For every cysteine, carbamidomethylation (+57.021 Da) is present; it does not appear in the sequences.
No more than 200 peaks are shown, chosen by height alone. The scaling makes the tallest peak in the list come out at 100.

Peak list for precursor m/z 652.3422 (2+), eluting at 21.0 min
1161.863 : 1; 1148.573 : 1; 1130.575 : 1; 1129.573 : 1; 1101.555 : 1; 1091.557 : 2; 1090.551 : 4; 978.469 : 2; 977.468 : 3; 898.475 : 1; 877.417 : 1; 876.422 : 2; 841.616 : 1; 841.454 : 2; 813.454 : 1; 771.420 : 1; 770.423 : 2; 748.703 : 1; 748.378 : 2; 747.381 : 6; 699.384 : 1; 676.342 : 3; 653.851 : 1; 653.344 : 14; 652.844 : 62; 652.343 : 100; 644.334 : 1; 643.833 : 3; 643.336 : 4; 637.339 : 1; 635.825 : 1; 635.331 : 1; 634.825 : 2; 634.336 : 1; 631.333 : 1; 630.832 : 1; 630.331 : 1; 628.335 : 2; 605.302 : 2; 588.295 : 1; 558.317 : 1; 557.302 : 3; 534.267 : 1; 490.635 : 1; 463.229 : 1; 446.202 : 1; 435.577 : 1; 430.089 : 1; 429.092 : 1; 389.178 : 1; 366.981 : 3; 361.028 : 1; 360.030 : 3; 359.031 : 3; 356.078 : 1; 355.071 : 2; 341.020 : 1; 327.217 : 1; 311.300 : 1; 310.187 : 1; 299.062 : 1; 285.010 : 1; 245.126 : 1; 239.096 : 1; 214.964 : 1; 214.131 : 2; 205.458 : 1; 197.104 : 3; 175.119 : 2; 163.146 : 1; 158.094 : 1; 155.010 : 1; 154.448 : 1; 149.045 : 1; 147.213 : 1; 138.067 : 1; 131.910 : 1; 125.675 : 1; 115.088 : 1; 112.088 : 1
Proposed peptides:
- GRLTEAAAAGSGSR - 0.99
Molecular formula: C51H90N20O20
Calculated mass: 1302.6640 Da
Precursor error: +4.5 ppm
Intensity explained: 88%
Bonds covered: 10 of 13
Protein's organism: Homo sapiens
Precursor neutral mass: 1302.670 Da
Residues whose order the peaks leave open: G1-R2, S11-S13
Explained peaks: 175.12 (y1) | 463.23 (y5) | 534.27 (y6) | 605.30 (y7) | 676.34 (y8) | 747.38 (y9) | 876.42 (y10) | 977.47 (y11) | 1090.55 (y12) | 214.13 (b2) | 327.22 (b3) | 557.30 (b5) | 628.34 (b6) | 699.38 (b7) | 770.42 (b8) | 841.45 (b9) | 898.48 (b10) | 1129.57 (b13) | 158.09 (y1-NH3) | 245.13 (y2-NH3) | 389.18 (y4-NH3) | 446.20 (y5-NH3) | 197.10 (b2-NH3) | 310.19 (b3-NH3) | 643.34 (precursor-H2O++) | 652.34 (precursor++) | 112.09 (imm R-NH3) | 643.83 (precursor-H2O++ M+1) | 644.33 (precursor-H2O++ M+2) | 652.84 (precursor++ M+1) | 653.34 (precursor++ M+2) | 653.85 (precursor++ M+3) | 748.38 (y9 M+1) | 771.42 (b8 M+1) | 978.47 (y11 M+1) | 1091.56 (y12 M+1) | 1130.58 (b13 M+1)

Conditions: Sample species: Homo sapiens. enzyme=trypsin. Peptide fragmentation: HCD.